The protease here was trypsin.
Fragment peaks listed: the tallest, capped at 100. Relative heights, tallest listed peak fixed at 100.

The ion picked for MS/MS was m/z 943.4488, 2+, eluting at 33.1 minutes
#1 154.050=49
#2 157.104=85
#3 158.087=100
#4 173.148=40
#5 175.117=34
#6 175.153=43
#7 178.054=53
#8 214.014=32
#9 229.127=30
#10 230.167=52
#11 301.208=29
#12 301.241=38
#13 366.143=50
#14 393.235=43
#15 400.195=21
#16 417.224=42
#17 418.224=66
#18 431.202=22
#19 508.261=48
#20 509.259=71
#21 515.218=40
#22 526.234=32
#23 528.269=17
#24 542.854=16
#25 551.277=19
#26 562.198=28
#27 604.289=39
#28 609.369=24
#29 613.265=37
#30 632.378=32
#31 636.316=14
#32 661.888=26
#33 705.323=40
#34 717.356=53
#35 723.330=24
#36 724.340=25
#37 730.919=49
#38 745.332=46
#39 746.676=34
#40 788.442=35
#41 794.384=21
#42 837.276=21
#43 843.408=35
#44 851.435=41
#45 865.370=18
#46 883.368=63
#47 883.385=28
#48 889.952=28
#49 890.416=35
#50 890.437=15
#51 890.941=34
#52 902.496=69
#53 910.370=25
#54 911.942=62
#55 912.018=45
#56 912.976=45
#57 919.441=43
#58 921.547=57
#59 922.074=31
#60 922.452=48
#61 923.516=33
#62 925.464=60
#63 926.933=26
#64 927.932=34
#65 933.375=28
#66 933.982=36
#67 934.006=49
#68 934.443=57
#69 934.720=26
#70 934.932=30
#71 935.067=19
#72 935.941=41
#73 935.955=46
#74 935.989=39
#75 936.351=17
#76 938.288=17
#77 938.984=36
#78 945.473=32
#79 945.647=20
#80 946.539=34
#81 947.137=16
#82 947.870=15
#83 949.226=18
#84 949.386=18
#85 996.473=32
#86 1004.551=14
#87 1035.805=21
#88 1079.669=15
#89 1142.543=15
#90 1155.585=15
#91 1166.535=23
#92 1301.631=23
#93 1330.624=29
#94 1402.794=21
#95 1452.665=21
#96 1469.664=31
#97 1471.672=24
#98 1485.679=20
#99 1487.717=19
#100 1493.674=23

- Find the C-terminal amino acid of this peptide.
  That is arginine (R).

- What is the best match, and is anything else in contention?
  [+229.1629]-YDQSC[+57.0215]LSSLADNGAR (high)

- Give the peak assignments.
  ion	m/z
y1	175.117
y2-NH3	229.127
b1	393.235
y4-NH3	400.195
y4	417.224
b2	508.261
y5-NH3	515.218
b3	636.316
b5-H2O	865.370
b5	883.385
y9	890.437
parent-H2O(2+)	934.443
parent-NH3(2+)	934.932
b6	996.473
b11-NH3	1452.665
b11	1469.664
y14	1493.674

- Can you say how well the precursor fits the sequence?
  The error is -0.4 ppm relative to the theoretical m/z of 943.4492.

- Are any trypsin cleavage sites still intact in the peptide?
  There are none.

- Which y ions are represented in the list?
  y1, y4, y9 and y14.